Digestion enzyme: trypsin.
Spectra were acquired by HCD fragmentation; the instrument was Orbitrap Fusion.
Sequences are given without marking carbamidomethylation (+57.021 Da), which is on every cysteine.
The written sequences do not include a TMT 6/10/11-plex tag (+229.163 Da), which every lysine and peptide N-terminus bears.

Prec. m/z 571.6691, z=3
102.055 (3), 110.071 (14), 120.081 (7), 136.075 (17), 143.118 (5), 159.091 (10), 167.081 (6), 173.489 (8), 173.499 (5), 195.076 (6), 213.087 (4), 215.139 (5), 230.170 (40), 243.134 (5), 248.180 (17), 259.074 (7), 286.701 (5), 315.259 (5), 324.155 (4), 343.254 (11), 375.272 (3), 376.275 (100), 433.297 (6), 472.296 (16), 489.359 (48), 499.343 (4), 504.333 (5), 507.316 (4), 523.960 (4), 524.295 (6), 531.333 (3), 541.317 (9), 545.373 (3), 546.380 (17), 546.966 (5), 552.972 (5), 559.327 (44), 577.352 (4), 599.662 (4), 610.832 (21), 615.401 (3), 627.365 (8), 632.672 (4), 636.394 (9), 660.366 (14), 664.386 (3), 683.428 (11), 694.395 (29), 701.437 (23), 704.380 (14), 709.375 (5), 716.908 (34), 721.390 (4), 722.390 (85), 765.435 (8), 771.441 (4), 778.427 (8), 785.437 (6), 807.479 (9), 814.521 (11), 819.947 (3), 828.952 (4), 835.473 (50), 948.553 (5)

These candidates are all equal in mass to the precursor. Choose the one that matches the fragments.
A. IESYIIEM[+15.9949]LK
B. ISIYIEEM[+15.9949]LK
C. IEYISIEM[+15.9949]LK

Choice A, IESYIIEM[+15.9949]LK.

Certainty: 0.99
Explained peaks:
102.055	imm(E)
136.075	imm(Y)
215.139	int(IE-28)
230.170	intact tag
243.134	int(IE)
315.259	a1
343.254	b1
376.275	y1
472.296	b2
489.359	y2
531.333	a3
541.317	b3-18
559.327	b3
636.394	y3
694.395	a4
701.437	y4-64
704.380	b4-18
722.390	b4
765.435	y4
807.479	a5
814.521	y5-64
835.473	b5
948.553	b6